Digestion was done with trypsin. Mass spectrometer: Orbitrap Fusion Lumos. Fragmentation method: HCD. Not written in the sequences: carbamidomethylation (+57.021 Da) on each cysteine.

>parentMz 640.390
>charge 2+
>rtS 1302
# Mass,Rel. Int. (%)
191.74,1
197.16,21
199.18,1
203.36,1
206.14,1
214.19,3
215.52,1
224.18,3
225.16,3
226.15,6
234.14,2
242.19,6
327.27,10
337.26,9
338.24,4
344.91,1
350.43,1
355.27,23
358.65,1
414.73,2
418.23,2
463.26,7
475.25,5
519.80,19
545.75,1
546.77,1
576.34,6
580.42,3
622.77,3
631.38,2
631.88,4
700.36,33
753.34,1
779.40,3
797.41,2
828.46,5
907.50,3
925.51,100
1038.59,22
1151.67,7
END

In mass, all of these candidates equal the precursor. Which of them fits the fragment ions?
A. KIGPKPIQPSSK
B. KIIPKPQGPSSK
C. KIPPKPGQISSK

It's B: KIIPKPQGPSSK. Counting the matched b and y ions gives 7 for A, 15 for B and 6 for C.

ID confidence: high
Fragment matches: 214.19 (a_2), 224.18 (b_2-H2O), 225.16 (b_2-NH3), 226.15 (int PK), 234.14 (y_2), 242.19 (b_2), 327.27 (a_3), 337.26 (b_3-H2O), 338.24 (b_3-NH3), 355.27 (b_3), 414.73 (y_8++), 418.23 (y_4), 463.26 (y_9++), 475.25 (y_5), 519.80 (y_10++), 576.34 (y_11++), 580.42 (b_5), 631.38 (precursor-H2O++), 631.88 (precursor-NH3++), 700.36 (y_7), 828.46 (y_8), 907.50 (y_9-H2O), 925.51 (y_9), 1038.59 (y_10), 1151.67 (y_11)